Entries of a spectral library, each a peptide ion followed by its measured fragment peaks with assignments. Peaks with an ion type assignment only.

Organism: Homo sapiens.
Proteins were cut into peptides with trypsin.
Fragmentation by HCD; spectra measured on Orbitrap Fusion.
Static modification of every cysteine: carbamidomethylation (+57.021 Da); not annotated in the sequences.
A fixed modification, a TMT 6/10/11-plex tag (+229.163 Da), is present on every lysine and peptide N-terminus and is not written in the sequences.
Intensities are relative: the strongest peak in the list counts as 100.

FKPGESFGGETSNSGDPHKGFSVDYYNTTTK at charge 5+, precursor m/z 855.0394
136.076 12 immonium Y
230.170 21 whole tag
235.119 5 int PH
367.752 7 b2^2
376.276 19 y1
477.323 39 y2
509.310 7 b5^2
578.371 44 y3
654.872 8 b8^2
679.419 34 y4
734.495 11 b2
739.397 6 y15^3
747.904 21 b10^2
775.452 6 y5-18
776.437 13 y5-17
793.463 40 y5
798.429 12 b11^2
832.941 5 b12-18^2
841.946 8 b12^2
898.961 15 b13^2
939.503 7 y6-17
956.523 13 y6
1019.504 8 b16-18^2
1019.997 12 b16-17^2
1028.506 100 b16^2
1051.538 14 b24^3
1119.587 7 y7
How sure: high, 99%

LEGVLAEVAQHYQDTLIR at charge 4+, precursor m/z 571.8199
101.071 4 immonium Q
102.055 7 immonium E
110.071 6 immonium H
157.133 4 int LA-28
173.092 6 int AE-28
175.119 8 y1
185.128 5 int LA
201.087 12 int AE
230.170 9 whole tag
288.203 3 y2
300.155 5 int AEV
314.171 3 int LAE
337.163 4 int AQH
343.254 8 b1
472.297 7 b2
502.335 15 y4
523.274 19 y8^2
529.319 52 b3
578.299 9 y9-18^2
578.796 11 y9-17^2
587.305 4 y9^2
600.392 22 a4
617.363 8 y5
622.823 20 y10^2
628.387 100 b4
672.358 25 y11^2
713.477 3 a5
727.874 9 y12-18^2
728.376 10 y12-18^2 iso1
736.879 18 y12^2
741.472 39 b5
745.420 18 y6
772.397 27 y13^2
812.509 12 b6
828.939 4 y14^2
908.485 37 y7
941.552 10 b7
1045.543 29 y8
1173.595 7 y9
1244.635 6 y10
How sure: high, 99%

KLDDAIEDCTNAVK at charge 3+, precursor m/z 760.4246
230.170 51 whole tag
376.275 97 y1
408.273 40 b3^2
465.787 100 b4^2
475.344 48 y2
501.304 49 b5^2
546.382 41 y3
557.847 40 b6^2
622.369 44 b7^2
660.425 48 y4
679.882 75 b8^2
754.422 22 prec-18^3
754.752 52 prec-17^3
801.416 10 b10-18^2
810.419 11 b10^2
810.923 14 b10^2 iso1
867.438 22 b11^2
902.962 22 b12^2
921.503 31 y6
930.572 19 b4
1001.604 19 b5
1036.530 24 y7
1114.686 12 b6
1349.692 12 y10
1358.752 11 b8
How sure: high, 99%

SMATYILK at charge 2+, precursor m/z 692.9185
136.076 73 immonium Y
230.170 100 whole tag
289.207 9 a1
317.202 34 b1
376.275 90 y1
420.248 12 a2
448.243 32 b2
489.360 48 y2
491.286 11 a3
519.280 39 b3
602.443 34 y3
620.327 40 b4
683.914 28 prec-18^2
755.397 11 a5
765.382 10 b5-18
765.507 35 y4
783.391 60 b5
866.556 39 y5
868.483 10 a6
896.474 63 b6
937.592 33 y6
1009.560 35 b7
1068.637 29 y7
How sure: high, 99%